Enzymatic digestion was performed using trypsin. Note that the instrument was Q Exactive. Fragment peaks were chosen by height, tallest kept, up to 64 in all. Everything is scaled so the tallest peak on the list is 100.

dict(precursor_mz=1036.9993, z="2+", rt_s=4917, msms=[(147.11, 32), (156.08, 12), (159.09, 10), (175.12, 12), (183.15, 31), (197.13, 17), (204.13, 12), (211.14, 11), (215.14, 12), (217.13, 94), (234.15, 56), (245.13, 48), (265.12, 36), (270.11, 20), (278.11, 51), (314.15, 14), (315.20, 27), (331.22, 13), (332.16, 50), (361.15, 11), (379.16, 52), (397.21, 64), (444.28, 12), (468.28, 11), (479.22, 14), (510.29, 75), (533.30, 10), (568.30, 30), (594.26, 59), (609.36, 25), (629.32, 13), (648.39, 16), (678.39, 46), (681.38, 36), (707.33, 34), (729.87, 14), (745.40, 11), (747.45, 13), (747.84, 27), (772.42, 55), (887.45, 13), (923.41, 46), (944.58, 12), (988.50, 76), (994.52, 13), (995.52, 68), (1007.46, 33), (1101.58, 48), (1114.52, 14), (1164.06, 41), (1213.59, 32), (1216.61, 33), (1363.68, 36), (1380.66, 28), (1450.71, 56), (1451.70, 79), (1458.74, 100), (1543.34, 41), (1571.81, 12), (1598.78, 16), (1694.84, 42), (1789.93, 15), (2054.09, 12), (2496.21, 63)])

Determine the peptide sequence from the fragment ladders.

Precursor record: m/z 1036.9993 | charge 2+ | neutral mass 2071.984 Da.

y series, C-terminal residue first, counted from water plus a proton (19.018):
y1 147.11: +128.09 = K
y2 234.15: +87.04 = S
y3 397.21: +163.06 = Y
y4 510.29: +113.08 = L/I
y5 609.36: +99.07 = V
y6 772.42: +163.06 = Y
y7 887.45: +115.03 = D
y8 988.50: +101.05 = T
y9 1101.58: +113.08 = L/I
y10 1216.61: +115.03 = D
y11 1363.68: +147.07 = F
y12 1450.71: +87.03 = S
y14 1694.84: +244.13 = a gap, perhaps F + P, or L/I + M
Gap from the last y ion to MH+: 378.15 = a gap of unknown composition

b series, N-terminal residue first, counted from a proton (1.007):
b 278.11: +277.10 = a gap, perhaps N + Y
b 379.16: +101.05 = T

These singly charged ions give only part of the sequence: [277.10 Da]T[244.13 Da]SFDLTDYVLYSK. Mass does not tell L from I, so L stands for either.

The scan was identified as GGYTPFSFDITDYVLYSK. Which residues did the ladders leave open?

277.10 Da is GGY, whose residues add up to 277.106.
244.13 Da is PF, whose residues add up to 244.121.
Total: 2071.978 Da calculated, 2071.984 Da from the precursor.

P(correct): 0.99
Explained peaks:
147.11  y1
234.15  y2
397.21  y3
510.29  y4
609.36  y5
772.42  y6
887.45  y7
988.50  y8
1101.58  y9
1216.61  y10
1363.68  y11
1450.71  y12
1694.84  y14
278.11  b3
379.16  b4
361.15  b4-H2O
314.15  int(PFS-H2O)
332.16  int(PFS)
594.26  int(PFSFD)